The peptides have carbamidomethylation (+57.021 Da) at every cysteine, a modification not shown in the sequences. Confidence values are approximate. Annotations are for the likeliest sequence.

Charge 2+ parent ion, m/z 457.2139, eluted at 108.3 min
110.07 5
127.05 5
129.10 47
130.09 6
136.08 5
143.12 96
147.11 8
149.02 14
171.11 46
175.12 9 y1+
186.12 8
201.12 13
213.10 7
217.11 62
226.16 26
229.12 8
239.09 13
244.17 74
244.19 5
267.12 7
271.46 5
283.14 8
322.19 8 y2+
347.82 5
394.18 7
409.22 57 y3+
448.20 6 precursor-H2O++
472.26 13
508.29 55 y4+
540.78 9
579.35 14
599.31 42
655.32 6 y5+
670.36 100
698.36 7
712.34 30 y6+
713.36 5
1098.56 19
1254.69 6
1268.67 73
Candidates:
1. GGSGM[Oxidation]VSFR - 0.99
Chemical formula: C37H60N12O13S; Calculated mass: 912.4124 Da; Share of listed intensity explained: 18%; Bond coverage: 6 of 8; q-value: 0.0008; Protein's organism: Helicobacter pylori; Neutral mass: 912.413 Da

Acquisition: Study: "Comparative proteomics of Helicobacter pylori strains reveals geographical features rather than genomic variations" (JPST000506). Experimental condition: organism: Helicobacter pylori. Proteolysis: trypsin.